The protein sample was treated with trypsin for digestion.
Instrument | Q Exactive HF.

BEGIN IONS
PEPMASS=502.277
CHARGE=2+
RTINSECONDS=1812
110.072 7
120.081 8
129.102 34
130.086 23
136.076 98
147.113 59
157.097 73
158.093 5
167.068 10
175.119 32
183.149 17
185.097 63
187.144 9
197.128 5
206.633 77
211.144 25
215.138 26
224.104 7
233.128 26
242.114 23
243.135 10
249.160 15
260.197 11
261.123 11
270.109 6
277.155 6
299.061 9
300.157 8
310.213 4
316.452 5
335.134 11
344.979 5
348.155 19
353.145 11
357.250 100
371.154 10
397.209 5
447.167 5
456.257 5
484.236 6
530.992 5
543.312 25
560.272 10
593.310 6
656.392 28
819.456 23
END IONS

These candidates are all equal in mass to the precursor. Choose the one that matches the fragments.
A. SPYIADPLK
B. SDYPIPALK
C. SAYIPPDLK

Candidate A.

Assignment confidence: 99%
Peak annotations: {"357.250": "y3", "136.076": "Y immonium", "157.097": "a2", "147.113": "y1", "129.102": "y1-H2O", "656.392": "y6", "233.128": "int PY-CO", "543.312": "y5", "211.144": "int PL", "130.086": "y1-NH3", "819.456": "y7", "348.155": "b3", "183.149": "int PL-CO", "249.160": "int YI-CO", "261.123": "int PY", "260.197": "y2", "560.272": "int PYIAD", "300.157": "int IAD", "277.155": "int YI", "397.209": "int IADP"}